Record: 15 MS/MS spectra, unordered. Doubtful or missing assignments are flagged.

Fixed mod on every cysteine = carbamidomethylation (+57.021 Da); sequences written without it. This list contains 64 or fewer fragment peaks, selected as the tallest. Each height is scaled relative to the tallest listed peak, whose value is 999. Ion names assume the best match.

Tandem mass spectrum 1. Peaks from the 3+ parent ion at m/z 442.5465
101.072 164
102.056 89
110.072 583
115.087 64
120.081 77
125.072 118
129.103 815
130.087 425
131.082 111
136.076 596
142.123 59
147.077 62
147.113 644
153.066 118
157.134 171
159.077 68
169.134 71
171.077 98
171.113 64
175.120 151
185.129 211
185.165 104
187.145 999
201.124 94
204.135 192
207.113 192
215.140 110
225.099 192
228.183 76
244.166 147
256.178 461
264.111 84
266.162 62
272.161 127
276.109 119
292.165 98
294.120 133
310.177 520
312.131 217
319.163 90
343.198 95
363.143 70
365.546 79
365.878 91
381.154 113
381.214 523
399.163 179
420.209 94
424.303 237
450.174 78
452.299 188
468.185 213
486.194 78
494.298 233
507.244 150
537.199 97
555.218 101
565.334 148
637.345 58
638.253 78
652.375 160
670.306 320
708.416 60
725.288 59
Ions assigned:
147.113  y1+
310.177  y2+
381.214  y3+
494.298  y4+
565.334  y5+
312.131  b3+
399.163  b4+
486.194  b5+
381.154  b8++
129.103  y1-H2O+
130.087  y1-NH3+
292.165  y2-H2O+
294.120  b3-H2O+
468.185  b5-H2O+
555.218  b6-H2O+
147.077  a2+
131.082  int SA-CO
157.134  int AI-CO
159.077  int SA
185.129  int AI
225.099  int SH
272.161  int SAI
343.198  int SAIA
110.072  imm. H
136.076  imm. Y
Assignment: SSHSSSTSAIAYK
Estimated confidence: 99%
Formula: C55H88N16O22
Mass error: -6.2 ppm
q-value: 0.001
Peptide ends: one end was not made by the enzyme

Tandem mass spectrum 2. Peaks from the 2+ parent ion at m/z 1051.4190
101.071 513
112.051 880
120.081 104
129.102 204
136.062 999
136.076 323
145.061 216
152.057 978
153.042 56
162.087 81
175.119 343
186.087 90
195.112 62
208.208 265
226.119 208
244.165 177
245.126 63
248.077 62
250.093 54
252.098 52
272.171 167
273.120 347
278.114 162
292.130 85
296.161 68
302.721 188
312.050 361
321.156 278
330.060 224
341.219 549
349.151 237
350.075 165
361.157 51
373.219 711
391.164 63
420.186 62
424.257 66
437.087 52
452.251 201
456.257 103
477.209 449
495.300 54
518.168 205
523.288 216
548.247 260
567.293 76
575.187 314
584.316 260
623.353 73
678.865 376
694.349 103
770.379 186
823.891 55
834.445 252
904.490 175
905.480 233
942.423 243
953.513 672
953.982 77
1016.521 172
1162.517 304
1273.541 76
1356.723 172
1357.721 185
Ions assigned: no assignments
Assignment: unknown

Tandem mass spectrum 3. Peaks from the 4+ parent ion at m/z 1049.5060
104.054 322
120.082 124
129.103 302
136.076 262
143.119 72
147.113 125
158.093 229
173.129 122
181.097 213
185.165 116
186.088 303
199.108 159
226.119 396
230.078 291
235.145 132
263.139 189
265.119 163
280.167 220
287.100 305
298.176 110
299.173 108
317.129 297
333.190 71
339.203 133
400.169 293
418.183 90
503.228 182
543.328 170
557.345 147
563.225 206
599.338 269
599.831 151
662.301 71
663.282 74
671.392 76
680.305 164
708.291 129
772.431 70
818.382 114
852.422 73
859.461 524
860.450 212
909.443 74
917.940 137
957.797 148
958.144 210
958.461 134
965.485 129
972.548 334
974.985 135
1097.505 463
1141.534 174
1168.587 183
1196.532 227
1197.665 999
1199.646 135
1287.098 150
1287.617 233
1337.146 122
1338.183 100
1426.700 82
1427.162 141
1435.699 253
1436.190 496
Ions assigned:
147.113  y1+
333.190  y2+
543.328  y4+
852.422  y15++
1287.617  y22++
1337.146  y23++
1436.190  y25++
957.797  y25+++
186.088  b2+
317.129  b3+
418.183  b4+
680.305  b6+
1427.162  b26++
129.103  y1-H2O+
400.169  b4-H2O+
563.225  b5-H2O+
662.301  b6-H2O+
663.282  b6-NH3+
158.093  a2+
280.167  int PTV-H2O
287.100  int NDG
298.176  int PTV
104.054  imm. M
120.082  imm. F
136.076  imm. Y
Assignment: NAMTYVIMNDGIPTVYQGQEQHFTGGATPEN(deam)REPLWK at M+1
Estimated confidence: 55%
Close rivals: NAMTYVIMNDGIPTVYQGQEQHFTGGATPENREPLWK at M+2 15%; NAMTYVIMN(deam)DGIPTVYQGQEQHFTGGATPENREPLWK at M+1 5%; NAMTYVIMNDGIPTVYQ(deam)GQEQHFTGGATPENREPLWK at M+1 5%

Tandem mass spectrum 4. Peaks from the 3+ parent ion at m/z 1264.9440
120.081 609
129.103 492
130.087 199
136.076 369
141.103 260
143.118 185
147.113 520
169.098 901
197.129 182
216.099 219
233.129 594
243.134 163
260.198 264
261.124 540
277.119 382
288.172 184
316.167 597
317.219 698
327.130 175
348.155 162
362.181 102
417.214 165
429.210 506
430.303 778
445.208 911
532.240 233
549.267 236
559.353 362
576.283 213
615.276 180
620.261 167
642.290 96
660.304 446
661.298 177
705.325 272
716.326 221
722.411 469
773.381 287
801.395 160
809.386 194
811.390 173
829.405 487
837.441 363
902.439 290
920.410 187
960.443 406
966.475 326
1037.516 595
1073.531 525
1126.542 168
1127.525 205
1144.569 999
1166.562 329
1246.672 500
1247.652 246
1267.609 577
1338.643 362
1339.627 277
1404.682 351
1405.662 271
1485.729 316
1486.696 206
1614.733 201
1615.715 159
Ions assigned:
147.113  y1+
260.198  y2+
317.219  y3+
430.303  y4+
559.353  y5+
722.411  y6+
837.441  y7+
966.475  y8+
1037.516  y9+
1166.562  y10+
1267.609  y11+
1338.643  y12+
1485.729  y13+
429.210  b4+
615.276  b6+
716.326  b7+
829.405  b8+
960.443  b9+
1073.531  b10+
1144.569  b11+
1404.682  b13+
129.103  y1-H2O+
130.087  y1-NH3+
120.081  b2-H2O++
811.390  b8-H2O+
141.103  int AP-CO
169.098  int AP
216.099  int SQ
233.129  int PY-CO
243.134  int LE
261.124  int PY
277.119  int FE
316.167  int MLA
348.155  int AFE
445.208  int PAFE
532.240  int PAFES
576.283  int PYPAF
660.304  int PAFESQ
705.325  int PYPAFE
136.076  imm. Y
Assignment: KQGDGETIMLAPYPAFESQLEFATEAEDYELGLK at M+2
Estimated confidence: 95%
Formula: C170H256N38O58S
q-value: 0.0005

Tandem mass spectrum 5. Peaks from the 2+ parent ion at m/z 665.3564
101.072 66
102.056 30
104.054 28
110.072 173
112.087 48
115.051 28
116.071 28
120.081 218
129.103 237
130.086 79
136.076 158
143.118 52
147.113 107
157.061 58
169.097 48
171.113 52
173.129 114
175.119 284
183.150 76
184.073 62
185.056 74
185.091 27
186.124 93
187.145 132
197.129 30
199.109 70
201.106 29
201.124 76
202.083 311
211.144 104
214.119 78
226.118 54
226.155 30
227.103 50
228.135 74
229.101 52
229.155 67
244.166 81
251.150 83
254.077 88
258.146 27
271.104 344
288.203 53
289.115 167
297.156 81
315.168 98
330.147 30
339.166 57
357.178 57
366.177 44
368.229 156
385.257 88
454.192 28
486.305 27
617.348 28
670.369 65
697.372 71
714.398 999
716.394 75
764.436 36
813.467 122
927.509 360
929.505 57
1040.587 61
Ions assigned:
175.119  y1+
288.203  y2+
385.257  y3+
486.305  y4+
617.348  y5+
714.398  y6+
813.467  y7+
927.509  y8+
1040.587  y9+
202.083  b2+
289.115  b3+
368.229  y3-NH3+
697.372  y6-NH3+
184.073  b2-H2O+
185.056  b2-NH3+
271.104  b3-H2O+
171.113  int TP-CO
173.129  int SI-CO
183.150  int PI-CO
186.124  int NV-CO
197.129  int VP
199.109  int TP
201.106  int PM-CO
201.124  int SI
211.144  int PI
214.119  int NV
228.135  int IN
229.101  int PM
297.156  int NSI-H2O
315.168  int NSI
330.147  int PMT
104.054  imm. M
112.087  imm. R-NH3
Assignment: SNSINVPMTPIR at M+1
Estimated confidence: 99%
Formula: C56H97N17O18S
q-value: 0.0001

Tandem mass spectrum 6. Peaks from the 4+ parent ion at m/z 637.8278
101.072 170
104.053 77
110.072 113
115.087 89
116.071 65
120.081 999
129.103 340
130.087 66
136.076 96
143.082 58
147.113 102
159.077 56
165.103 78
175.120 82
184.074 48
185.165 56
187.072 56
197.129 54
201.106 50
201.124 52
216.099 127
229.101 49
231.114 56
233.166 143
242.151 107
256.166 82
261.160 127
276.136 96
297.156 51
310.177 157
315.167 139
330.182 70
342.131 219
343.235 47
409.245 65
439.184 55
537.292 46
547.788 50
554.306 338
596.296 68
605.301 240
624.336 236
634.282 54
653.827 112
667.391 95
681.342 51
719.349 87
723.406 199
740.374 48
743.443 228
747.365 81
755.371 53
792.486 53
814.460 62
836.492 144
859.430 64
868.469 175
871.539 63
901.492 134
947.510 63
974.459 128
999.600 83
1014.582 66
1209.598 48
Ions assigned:
147.113  y1+
310.177  y2+
409.245  y3+
624.336  y5+
723.406  y6+
836.492  y7+
868.469  b7+
547.788  b9++
1209.598  b10+
605.301  b10++
653.827  b11++
719.349  b12++
129.103  y1-H2O+
130.087  y1-NH3+
330.182  b3-NH3+
165.103  b3-H2O++
947.510  b8-H2O+
596.296  b10-H2O++
201.106  int PM-CO
216.099  int SQ
229.101  int PM
242.151  int QL
276.136  int FQ
297.156  int VSQ-H2O
315.167  int VSQ
342.131  int PED
439.184  int PEDP
101.072  imm. Q
104.053  imm. M
110.072  imm. H
120.081  imm. F
136.076  imm. Y
Assignment: KFAQE(me)HLPEDPMFQLVSQVYK
Estimated confidence: 75%
Close rivals: KFAQEHLPE(me)DPMFQLVSQVYK 5%

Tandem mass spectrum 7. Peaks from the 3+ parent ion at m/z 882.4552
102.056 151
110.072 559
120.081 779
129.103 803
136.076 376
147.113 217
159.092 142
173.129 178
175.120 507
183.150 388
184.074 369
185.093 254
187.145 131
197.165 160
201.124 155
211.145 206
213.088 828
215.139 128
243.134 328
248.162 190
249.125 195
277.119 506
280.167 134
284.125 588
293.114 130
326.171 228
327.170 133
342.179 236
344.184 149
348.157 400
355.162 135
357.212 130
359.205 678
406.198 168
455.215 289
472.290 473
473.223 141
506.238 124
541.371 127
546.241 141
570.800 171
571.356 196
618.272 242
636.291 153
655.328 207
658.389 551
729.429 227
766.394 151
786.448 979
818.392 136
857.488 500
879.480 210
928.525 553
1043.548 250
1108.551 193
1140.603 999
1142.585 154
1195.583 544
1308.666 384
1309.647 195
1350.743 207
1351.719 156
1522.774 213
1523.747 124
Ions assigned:
175.120  y1+
359.205  y3+
472.290  y4+
571.356  y5+
658.389  y6+
729.429  y7+
786.448  y8+
857.488  y9+
928.525  y10+
1043.548  y11+
1140.603  y12+
570.800  y12++
1350.743  y14+
344.184  b3+
473.223  b4+
636.291  b5+
342.179  y3-NH3+
1142.585  y22-NH3++
213.088  b2-H2O+
326.171  b3-H2O+
455.215  b4-H2O+
618.272  b5-H2O+
818.392  b7-H2O+
102.056  a1+
173.129  int IS-CO
183.150  int PL-CO
185.093  int PS
187.145  int TL-CO
201.124  int IS
211.145  int PL
215.139  int TL
243.134  int LE
284.125  int PDA
293.114  int EY
355.162  int PDAA
406.198  int LEY
136.076  imm. Y
Assignment: ETLEYISLEDTPLPDAAGASVLPSR at M+1
Estimated confidence: 99%
Formula: C116H186N28O42
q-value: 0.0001

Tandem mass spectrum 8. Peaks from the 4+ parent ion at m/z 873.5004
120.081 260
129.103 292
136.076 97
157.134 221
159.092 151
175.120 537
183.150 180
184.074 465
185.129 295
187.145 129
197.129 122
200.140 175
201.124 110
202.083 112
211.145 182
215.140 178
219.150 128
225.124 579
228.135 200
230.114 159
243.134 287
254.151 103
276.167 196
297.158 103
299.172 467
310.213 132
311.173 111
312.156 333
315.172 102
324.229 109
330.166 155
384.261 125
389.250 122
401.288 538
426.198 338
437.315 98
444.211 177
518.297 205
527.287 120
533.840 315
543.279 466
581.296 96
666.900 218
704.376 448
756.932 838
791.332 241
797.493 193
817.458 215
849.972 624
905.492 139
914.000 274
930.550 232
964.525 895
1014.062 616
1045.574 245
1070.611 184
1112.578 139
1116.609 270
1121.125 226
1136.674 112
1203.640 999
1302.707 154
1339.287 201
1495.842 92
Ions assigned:
175.120  y1+
401.288  y3+
797.493  y7+
533.840  y9++
756.932  y13++
849.972  y14++
914.000  y15++
964.525  y16++
1014.062  y17++
1070.611  y18++
1121.125  y19++
1339.287  y23++
185.129  b2+
299.172  b3+
527.287  b5+
1136.674  b11+
384.261  y3-NH3+
1495.842  y13-NH3+
905.492  y15-NH3++
581.296  b6-NH3+
666.900  b13-H2O++
157.134  a2+
183.150  int PI-CO
187.145  int LT-CO
197.129  int LT-H2O
200.140  int NL-CO
201.124  int VT
211.145  int PI
215.140  int LT
228.135  int NL
230.114  int TQ
324.229  int PIL
437.315  int PILL
136.076  imm. Y
159.092  imm. W
Assignment: LANLDASKPILLTLVTQWPYADRLPALDILR at M+1
Estimated confidence: 99%
Formula: C162H265N41O44
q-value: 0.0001

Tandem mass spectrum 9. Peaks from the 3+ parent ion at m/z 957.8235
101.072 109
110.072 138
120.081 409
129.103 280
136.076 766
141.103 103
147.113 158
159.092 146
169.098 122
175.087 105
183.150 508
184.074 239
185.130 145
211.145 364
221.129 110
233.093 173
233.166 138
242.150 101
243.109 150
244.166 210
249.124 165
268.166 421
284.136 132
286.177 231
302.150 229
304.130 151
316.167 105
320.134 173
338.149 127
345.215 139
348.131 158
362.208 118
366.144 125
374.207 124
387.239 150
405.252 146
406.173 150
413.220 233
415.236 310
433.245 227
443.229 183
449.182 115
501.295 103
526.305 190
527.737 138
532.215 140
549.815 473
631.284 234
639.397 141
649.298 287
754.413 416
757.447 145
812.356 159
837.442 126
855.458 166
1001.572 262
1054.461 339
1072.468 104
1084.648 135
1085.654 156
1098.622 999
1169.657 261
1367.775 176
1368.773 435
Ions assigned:
147.113  y1+
244.166  y2+
345.215  y3+
757.447  y7+
1001.572  y9+
1098.622  y10+
549.815  y10++
1169.657  y11+
366.144  b2+
1072.468  b8+
129.103  y1-H2O+
348.131  b2-H2O+
449.182  b3-H2O+
649.298  b5-H2O+
812.356  b6-H2O+
1054.461  b8-H2O+
175.087  a1+
338.149  a2+
141.103  int AP-CO
169.098  int AP
183.150  int PI-CO
185.130  int AL
211.145  int PI
242.150  int AVA
243.109  int NQ
268.166  int VAP
316.167  int PFA
374.207  int PIY
406.173  int YNQ
413.220  int APPF
526.305  int PPFAL
101.072  imm. Q
120.081  imm. F
136.076  imm. Y
159.092  imm. W
Assignment: W(ox)YTTVYNQPIYSAVAPPFALLDTPK
Estimated confidence: 40%

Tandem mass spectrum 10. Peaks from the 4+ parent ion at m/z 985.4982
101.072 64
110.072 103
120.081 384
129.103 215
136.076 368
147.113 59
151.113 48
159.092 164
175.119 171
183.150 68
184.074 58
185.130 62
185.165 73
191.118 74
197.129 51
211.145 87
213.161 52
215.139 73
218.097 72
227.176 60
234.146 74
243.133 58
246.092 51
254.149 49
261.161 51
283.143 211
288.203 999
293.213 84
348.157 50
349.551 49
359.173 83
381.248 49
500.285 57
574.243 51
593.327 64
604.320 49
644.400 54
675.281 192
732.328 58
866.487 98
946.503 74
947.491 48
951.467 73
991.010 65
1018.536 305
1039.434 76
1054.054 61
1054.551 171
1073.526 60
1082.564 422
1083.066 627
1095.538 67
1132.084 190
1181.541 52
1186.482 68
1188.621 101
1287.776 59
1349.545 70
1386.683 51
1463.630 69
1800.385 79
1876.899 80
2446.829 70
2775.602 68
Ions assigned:
175.119  y1+
288.203  y2+
500.285  y4+
866.487  y16++
946.503  y17++
1018.536  y19++
1054.054  y20++
1082.564  y21++
1132.084  y22++
1188.621  y23++
1349.545  b12+
675.281  b12++
951.467  b18++
283.143  a2+
185.165  int IV-CO
197.129  int TL-H2O
213.161  int IV
215.139  int TL
110.072  imm. H
120.081  imm. F
136.076  imm. Y
1054.551  y20++ isotope
1083.066  y21++ isotope
Assignment: YFADLDAHAETDIVIVGAGSCGLSAAYVLSTLRPDLR at M+2
Estimated confidence: 90%
Formula: C174H274N46O56S
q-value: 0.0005

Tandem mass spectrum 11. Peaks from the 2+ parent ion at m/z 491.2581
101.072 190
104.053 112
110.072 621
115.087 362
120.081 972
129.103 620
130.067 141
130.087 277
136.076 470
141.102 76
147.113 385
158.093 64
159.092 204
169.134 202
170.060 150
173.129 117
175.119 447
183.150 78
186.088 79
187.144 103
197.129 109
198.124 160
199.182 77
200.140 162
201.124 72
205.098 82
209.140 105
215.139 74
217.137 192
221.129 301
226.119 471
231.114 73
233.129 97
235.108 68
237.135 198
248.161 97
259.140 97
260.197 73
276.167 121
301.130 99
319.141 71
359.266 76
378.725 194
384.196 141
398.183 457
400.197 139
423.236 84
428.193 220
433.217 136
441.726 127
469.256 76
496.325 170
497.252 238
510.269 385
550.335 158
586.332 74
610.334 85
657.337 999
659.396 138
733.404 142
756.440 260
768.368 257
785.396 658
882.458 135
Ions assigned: no assignments
Assignment: unassigned

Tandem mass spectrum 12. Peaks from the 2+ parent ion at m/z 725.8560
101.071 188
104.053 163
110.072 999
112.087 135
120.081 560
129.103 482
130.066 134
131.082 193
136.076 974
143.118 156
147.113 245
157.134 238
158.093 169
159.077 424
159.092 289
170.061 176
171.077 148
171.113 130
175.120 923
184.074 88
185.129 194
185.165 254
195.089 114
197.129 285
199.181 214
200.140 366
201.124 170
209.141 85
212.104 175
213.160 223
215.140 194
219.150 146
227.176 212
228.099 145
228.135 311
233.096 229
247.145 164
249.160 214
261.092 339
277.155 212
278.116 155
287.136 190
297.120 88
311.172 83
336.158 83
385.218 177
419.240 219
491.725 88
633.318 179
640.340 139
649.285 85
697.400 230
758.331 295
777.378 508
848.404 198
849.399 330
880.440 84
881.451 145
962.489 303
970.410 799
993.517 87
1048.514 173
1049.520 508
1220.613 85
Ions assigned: no assignments
Assignment: none found

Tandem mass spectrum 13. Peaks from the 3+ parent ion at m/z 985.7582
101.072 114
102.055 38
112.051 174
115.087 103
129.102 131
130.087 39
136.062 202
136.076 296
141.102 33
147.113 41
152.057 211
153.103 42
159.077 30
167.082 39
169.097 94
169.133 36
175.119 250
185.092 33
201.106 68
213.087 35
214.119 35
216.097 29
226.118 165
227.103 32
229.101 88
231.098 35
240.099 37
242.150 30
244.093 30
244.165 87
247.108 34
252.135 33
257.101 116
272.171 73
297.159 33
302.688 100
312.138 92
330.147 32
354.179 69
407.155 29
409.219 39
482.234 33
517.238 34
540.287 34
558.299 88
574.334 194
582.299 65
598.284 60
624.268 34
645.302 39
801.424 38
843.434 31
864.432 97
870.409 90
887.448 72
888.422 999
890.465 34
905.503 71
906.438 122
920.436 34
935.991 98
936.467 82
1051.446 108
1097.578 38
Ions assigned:
175.119  y1+
574.334  y5+
890.465  y9+
558.299  y11++
517.238  b4+
645.302  b5+
1051.446  b8+
801.424  y8-H2O+
1097.578  y11-H2O+
101.072  imm. Q
102.055  imm. E
136.076  imm. Y
Assignment: YPQQQYQDYPMTES(ph)PQAGTSPSSKR at M+1
Estimated confidence: 35%
Close rivals: YPQQQYQDYPMTESPQAGTS(ph)PSSKR at M+1 30%

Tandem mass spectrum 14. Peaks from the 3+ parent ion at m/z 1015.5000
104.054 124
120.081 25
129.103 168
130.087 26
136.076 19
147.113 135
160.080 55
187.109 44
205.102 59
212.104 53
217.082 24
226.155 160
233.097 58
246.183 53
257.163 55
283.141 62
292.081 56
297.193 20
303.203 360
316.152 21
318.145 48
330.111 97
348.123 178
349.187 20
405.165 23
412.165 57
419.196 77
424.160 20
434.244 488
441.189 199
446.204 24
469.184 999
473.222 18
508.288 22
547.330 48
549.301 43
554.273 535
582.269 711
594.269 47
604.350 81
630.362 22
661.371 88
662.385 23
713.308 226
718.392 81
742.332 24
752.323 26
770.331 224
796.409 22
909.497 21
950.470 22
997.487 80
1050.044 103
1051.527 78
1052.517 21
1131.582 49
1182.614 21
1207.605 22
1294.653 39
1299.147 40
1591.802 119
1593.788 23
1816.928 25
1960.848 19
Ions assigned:
349.187  y3+
549.301  y5+
662.385  y6+
950.470  y8+
1051.527  y9+
1207.605  y11+
1294.653  y12+
1591.802  y15+
796.409  y15++
1816.928  y17+
1050.044  y20++
1131.582  y21++
1299.147  y24++
233.097  b2+
348.123  b3+
330.111  b3-H2O+
205.102  a2+
104.054  imm. M
120.081  imm. F
136.076  imm. Y
Assignment: MTDVSFTYPNAPKPSLSGVTCQLSLSSR at M+1
Estimated confidence: 99%
Formula: C131H211N35O44S2
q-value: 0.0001

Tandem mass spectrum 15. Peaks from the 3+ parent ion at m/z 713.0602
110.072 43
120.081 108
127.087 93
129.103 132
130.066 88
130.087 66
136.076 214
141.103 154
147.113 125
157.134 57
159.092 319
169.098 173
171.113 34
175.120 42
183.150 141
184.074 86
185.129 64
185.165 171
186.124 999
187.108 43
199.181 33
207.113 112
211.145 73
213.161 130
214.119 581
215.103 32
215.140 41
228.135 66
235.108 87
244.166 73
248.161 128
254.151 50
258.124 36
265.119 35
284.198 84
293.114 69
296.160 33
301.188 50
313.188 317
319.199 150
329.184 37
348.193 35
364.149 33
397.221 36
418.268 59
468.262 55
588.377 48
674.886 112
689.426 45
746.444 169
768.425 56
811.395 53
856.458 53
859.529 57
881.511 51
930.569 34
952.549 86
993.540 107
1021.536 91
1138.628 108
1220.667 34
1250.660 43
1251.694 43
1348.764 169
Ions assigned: no assignments
Assignment: unknown

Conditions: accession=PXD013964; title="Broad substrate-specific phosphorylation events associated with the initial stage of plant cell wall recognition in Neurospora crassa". Organism: Neurospora crassa. Digestion: trypsin. Data were collected on Q Exactive.